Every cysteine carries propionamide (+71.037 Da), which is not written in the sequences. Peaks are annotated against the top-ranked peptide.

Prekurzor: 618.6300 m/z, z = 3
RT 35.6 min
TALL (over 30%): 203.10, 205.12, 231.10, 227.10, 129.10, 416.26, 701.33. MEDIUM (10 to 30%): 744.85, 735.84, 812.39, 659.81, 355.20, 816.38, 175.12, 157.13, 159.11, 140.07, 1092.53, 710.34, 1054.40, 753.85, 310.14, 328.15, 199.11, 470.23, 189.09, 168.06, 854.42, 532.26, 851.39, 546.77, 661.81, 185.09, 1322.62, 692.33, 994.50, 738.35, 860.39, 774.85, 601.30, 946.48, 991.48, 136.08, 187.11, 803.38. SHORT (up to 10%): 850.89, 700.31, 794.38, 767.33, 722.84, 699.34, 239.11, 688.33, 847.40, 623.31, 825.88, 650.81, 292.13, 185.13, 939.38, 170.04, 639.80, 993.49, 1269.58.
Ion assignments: 205.12 is y2 +SV | 532.26 is y5 +PET | 1269.58 is y12 | 699.34 is y13^2 +K | 812.39 is y15^2 +PE | 231.10 is b2 +TE | 328.15 is b3 +P | 700.31 is b6 +EKN(deam) | 1322.62 is b12 | 661.81 is b12^2 | 710.34 is b13^2 +P | 774.85 is b14^2 +E | 187.11 is y2-H2O | 803.38 is y15-H2O^2 | 310.14 is b3-H2O | 701.33 is b13-H2O^2 | 816.38 is b15-H2O^2 | 860.39 is b16-NH3^2 | 203.10 is a2 | 189.09 is internal TS | 199.11 is internal TP | 227.10 is internal EP | 239.11 is internal HT | 355.20 is internal PEK | 470.23 is internal PEKN(deam)
Assignment: TEPEKN(deam)GEVVHTPETSV (confidence 0.98)
PTMs: deamidation on N6; Chemical formula: C78H124N20O32; Theoretical neutral mass: 1852.8691 Da; Precursor mass error: -0.5 ppm; Matched intensity: 52%; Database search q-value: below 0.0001; Species: Bos taurus

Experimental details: The material is from Bos taurus. Sample details: strain: German Holstein; material: kidney cortex and medulla; medium: total mixed ration, 15% crude protein. Digested with trypsin. Run on Q Exactive HF.